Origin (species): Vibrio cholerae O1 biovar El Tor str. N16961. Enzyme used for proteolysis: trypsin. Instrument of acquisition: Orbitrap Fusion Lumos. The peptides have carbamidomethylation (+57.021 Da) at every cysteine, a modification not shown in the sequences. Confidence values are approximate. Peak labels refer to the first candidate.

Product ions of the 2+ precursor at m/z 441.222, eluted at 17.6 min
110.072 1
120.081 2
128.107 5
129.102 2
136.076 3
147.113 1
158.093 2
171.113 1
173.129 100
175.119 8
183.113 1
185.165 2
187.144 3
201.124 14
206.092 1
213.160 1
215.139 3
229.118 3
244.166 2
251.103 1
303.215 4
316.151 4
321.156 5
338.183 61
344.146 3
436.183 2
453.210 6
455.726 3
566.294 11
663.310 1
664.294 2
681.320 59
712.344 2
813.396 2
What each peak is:
175.119 → y1
338.183 → y2
453.210 → y3
566.294 → y4
681.320 → y5
201.124 → b2
316.151 → b3
158.093 → y1-NH3
321.156 → y2-NH3
436.183 → y3-NH3
663.310 → y5-H2O
664.294 → y5-NH3
183.113 → b2-H2O
173.129 → a2
229.118 → internal ID
344.146 → internal DLD
136.076 → Y immonium
Putative peptide: SIDLDYR, high, 99%
Share of listed intensity explained: 88%
Bond coverage: 5 of 6
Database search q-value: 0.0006
Protein: Macrodomain Ter protein (matP, Q9KS02)
Position in protein: 93-99
Residues the ladder does not order: S1-I2